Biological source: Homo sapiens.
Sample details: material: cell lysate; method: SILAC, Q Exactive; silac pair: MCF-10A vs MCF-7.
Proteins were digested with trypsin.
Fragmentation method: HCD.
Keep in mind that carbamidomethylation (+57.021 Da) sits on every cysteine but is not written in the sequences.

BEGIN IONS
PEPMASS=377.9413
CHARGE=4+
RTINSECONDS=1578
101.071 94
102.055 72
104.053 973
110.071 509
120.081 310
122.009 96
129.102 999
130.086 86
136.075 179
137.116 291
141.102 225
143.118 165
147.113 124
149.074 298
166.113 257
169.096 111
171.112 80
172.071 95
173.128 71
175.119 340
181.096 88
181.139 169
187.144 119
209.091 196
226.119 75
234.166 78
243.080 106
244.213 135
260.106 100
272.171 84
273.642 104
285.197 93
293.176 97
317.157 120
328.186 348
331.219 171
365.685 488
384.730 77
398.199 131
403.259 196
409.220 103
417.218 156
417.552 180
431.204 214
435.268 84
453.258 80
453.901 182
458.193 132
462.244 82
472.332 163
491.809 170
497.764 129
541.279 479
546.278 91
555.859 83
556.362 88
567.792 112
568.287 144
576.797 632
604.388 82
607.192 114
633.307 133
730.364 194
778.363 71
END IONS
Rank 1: MQPASAKWYDRR
Probability: 0.99
Calculated mass: 1507.7354 Da | Precursor error: +0.4 ppm | Explained intensity: 35% | Cleavages seen: 8 of 11 | Protein's organism: Homo sapiens | Measured neutral mass: 1507.736 Da | Order taken from the database: M1-Q2, W8-D10
Peaks accounted for:
Imm-Q 101.071
Imm-M 104.053
Imm-Y 136.075
y2(2+) 166.113
y1 175.119
b2-NH3 243.080
b2 260.106
y2 331.219
y5(2+) 398.199
y10(3+) 417.218
y10(3+) iso1 417.552
y6(2+) 462.244
y7(2+) 497.764
y8(2+) 541.279
y9-H2O(2+) 567.792
y9-NH3(2+) 568.287
y9(2+) 576.797
y5-NH3 778.363